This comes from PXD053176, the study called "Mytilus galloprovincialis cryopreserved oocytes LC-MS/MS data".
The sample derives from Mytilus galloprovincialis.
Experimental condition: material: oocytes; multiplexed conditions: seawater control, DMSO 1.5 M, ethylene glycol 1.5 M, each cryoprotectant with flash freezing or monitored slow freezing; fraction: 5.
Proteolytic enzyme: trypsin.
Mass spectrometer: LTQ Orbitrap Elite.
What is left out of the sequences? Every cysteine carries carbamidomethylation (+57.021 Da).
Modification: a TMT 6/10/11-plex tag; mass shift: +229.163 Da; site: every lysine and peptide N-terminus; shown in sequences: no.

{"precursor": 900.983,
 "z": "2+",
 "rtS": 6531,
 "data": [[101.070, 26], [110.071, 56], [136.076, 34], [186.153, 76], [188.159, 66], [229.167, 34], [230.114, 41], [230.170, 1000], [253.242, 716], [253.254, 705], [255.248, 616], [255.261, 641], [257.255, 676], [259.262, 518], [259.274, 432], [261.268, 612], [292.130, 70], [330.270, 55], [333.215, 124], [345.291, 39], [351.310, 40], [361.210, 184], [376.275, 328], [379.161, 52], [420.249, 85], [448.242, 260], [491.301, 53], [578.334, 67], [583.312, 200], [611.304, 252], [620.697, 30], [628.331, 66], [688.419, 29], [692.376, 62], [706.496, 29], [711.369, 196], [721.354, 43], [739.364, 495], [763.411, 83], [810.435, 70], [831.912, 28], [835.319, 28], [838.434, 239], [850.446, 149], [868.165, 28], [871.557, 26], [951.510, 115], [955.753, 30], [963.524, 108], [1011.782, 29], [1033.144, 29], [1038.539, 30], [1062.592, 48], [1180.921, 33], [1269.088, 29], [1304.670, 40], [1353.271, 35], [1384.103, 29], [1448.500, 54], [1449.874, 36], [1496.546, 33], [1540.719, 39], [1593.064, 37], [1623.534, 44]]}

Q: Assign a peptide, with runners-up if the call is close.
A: MSYQVLSANSDK
Conf.: 0.99
Not ruled out: n/a

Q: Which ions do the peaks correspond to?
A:
mz,ion
101.07,Imm-Q
136.08,Imm-Y
230.17,cleaved tag
333.22,a1
361.21,b1
376.28,y1
379.16,internal SYQ
420.25,a2
448.24,b2
491.30,y2
578.33,y3
583.31,a3
611.30,b3
692.38,y4
711.37,a4
721.35,b4-H2O
739.36,b4
763.41,y5
810.44,a5
838.43,b5
850.45,y6
951.51,b6
963.52,y7
1038.54,b7
1062.59,y8

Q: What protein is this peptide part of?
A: Nuclear pore complex protein Nup210 (MGAL_10B008439, A0A8B6F7I0), residues 1293 to 1304; number of other genes with the same peptide: 1.

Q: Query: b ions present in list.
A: b1, b2, b3, b4, b5, b6 and b7.